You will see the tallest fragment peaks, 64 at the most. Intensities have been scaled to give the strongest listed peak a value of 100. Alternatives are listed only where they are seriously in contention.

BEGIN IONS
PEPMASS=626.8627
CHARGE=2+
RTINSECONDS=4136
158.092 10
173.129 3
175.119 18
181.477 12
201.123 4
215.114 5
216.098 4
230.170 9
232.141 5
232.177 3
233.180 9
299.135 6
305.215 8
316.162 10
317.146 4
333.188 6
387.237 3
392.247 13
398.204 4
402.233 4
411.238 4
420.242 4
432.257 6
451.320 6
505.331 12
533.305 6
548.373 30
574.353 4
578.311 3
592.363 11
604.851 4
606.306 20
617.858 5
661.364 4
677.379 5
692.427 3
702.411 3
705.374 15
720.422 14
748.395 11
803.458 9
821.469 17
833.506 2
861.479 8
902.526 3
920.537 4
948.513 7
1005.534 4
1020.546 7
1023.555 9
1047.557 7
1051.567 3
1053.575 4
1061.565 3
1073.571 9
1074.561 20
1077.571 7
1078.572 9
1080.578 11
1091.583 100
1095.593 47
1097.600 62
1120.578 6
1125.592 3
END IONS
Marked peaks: 175.12 y1, 821.47 b5, 720.42 b4, 392.25 b1, 505.33 b2, 748.40 y7, 592.36 b3, 158.09 y1-NH3, 316.16 y3-NH3, 803.46 b5-H2O, 305.22 intact tag, 861.48 y8, 299.14 internal SQT-H2O, 432.26 y4, 333.19 y3, 533.31 y5, 232.14 y2, 617.86 prec-H2O^2+, 215.11 y2-NH3, 661.36 y6, 920.54 b6, 317.15 internal SQT, 574.35 b3-H2O, 902.53 b6-H2O, 702.41 b4-H2O, 692.43 a4
Leading candidate: [TMTpro]-SISQTVTGR
Confidence: 0.99
Modified residues: a TMTpro tag on the N-terminus
Theoretical neutral mass: 1251.7108 Da
Precursor mass error: +0.1 ppm
Share of listed intensity explained: 30%
Bond coverage: 8 of 8
Observed mass: 1251.711 Da

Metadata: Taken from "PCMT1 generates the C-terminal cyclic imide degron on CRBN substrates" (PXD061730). Species in the dataset: Homo sapiens and Mus musculus. Experimental condition: run type: fraction series; material: hippocampus; tmt channels: wild type and Crbn knockout mice (4 each); fraction: 10. The digestion used trypsin. For these measurements the instrument was Orbitrap Eclipse and fragmentation was done by HCD.